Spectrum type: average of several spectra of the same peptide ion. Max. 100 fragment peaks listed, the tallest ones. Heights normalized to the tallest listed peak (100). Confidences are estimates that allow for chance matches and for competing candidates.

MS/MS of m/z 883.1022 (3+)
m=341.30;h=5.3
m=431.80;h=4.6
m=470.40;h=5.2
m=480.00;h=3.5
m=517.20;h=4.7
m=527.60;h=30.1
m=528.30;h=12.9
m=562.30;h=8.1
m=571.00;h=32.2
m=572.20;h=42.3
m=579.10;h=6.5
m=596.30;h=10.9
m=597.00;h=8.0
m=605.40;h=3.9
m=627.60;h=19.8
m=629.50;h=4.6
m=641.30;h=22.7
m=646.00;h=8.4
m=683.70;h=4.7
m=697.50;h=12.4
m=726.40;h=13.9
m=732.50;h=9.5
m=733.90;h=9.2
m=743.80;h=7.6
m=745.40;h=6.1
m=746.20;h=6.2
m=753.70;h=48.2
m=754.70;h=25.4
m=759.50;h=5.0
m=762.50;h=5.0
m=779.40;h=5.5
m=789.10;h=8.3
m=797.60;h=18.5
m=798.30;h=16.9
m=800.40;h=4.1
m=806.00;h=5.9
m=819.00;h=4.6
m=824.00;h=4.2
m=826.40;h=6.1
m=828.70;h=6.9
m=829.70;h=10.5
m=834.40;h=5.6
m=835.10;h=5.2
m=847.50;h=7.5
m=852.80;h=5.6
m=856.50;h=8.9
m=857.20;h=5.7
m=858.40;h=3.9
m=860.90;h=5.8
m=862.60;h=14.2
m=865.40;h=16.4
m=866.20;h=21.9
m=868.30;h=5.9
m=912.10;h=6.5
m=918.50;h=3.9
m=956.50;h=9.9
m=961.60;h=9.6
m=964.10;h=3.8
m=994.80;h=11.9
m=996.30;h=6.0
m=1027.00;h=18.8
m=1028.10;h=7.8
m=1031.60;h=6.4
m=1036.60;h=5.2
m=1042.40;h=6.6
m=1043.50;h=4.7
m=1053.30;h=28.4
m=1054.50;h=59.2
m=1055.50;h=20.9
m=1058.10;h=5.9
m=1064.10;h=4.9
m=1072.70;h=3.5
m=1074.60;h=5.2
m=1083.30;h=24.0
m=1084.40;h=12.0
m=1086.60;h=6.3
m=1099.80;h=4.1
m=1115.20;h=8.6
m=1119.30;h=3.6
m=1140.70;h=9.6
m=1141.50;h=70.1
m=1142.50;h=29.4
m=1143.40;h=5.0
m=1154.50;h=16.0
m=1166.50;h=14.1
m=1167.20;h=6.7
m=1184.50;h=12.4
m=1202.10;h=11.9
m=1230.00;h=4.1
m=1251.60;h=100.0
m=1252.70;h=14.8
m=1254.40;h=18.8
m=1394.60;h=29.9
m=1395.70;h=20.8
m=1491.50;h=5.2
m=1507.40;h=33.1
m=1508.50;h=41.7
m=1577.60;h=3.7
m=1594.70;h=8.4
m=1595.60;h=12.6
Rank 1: NLIAALEDNDDPIISPAGSC[+57.0215]TYAVK - 0.99
PTMs: carbamidomethylation on C20 | Chemical formula: C114H183N29O41S | Theoretical neutral mass: 2646.2847 Da | Intensity explained: 28% | Bonds covered: 12 of 24 | Protein match: Uncharacterized protein YkgE (ykgE, P77252) | Protein's organism: Escherichia coli
Interpreted peaks:
480.00: y4
956.50: y9
1053.30: y10
527.60: y10^2
571.00: y11^2
627.60: y12^2
683.70: y13^2
732.50: y14^2
847.50: y16^2
961.60: y18^2
1083.30: y20^2
1154.50: y22^2
596.30: b6
1184.50: b11
641.30: b12^2
1394.60: b13
1507.40: b14
1594.70: b15
797.60: b15^2
868.30: y8-NH3
579.10: b6-NH3
1166.50: b11-H2O or b22^2
1395.70: b13 M+1

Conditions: The analysed material came from Escherichia coli. Fragmentation method: CID. Low-resolution MS/MS; allow 0.5 m/z on fragment masses.